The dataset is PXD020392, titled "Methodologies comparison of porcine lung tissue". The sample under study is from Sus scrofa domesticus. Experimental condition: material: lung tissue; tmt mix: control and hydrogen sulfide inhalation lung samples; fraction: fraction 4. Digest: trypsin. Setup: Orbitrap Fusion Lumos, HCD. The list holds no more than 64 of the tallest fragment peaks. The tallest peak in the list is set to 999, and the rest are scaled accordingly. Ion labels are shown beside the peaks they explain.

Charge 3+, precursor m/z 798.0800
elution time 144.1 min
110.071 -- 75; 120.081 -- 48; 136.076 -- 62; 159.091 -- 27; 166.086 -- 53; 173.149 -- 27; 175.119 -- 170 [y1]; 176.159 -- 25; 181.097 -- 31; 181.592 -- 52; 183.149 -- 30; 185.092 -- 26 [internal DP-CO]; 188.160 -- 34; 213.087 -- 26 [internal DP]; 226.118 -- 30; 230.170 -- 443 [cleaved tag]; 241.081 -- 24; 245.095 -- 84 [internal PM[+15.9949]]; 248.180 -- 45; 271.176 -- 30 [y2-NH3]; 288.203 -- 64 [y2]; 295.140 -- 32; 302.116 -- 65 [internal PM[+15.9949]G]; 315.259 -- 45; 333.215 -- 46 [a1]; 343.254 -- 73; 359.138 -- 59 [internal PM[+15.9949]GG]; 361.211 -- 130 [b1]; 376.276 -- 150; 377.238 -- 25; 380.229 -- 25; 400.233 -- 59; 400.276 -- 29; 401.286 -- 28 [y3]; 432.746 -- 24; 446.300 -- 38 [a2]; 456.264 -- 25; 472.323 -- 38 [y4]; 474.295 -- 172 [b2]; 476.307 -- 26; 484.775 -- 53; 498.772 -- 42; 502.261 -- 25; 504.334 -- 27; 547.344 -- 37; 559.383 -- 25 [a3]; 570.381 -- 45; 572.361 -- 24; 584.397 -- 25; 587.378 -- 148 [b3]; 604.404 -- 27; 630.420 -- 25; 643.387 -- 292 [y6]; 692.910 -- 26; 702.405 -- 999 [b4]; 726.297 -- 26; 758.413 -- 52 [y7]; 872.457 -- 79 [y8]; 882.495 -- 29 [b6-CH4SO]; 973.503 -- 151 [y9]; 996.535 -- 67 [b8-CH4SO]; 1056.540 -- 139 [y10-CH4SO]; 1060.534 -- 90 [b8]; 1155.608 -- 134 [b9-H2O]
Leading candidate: [+229.1629]-MLLDPM[+15.9949]GGIVM[+15.9949]TNDGNAILR (confident, 99%)
Modifications: a TMT 6/10/11-plex tag on the N-terminus, oxidation on M6 and oxidation on M11
Elemental formula: C98[13C]4H175N26[15N]O32S3
Calculated mass: 2391.2163 Da
Precursor mass error: +0.8 ppm
Explained intensity: 71%
Bonds covered: 13 of 19
Observed mass: 2391.218 Da
Order not fixed by the main ion series: P5-G8, I9-M11, G15-N16